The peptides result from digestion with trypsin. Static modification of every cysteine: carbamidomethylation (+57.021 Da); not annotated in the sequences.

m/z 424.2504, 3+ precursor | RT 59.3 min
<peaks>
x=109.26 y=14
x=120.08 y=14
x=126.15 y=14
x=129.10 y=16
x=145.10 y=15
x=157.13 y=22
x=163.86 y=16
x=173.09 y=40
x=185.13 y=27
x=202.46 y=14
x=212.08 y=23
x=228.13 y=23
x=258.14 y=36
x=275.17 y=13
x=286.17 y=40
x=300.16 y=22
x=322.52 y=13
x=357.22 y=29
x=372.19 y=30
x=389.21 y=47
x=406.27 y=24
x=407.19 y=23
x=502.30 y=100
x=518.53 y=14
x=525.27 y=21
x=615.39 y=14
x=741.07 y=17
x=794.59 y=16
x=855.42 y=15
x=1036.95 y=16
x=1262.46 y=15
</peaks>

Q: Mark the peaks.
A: 275.17 y2 +QK | 389.21 y3 +N | 502.30 y4 +I | 615.39 y5 +I | 173.09 b2 +TA | 286.17 b3 +L | 357.22 b4 +A | 129.10 y1-H2O | 258.14 y2-NH3 | 372.19 y3-NH3 | 145.10 a2 | 157.13 int. AL-CO | 185.13 int. AL | 228.13 int. IN | 300.16 int. AID

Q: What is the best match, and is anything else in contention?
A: TALAIDAIINQK
Confidence: almost certain, 99%

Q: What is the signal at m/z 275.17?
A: The peak at m/z 275.17 belongs to y2, i.e. the last 2 residues (QK), charge 1+.

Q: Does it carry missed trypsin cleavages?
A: There are none.

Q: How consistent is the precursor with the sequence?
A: The theoretical m/z is 424.2504, which gives an error of +0.1 ppm.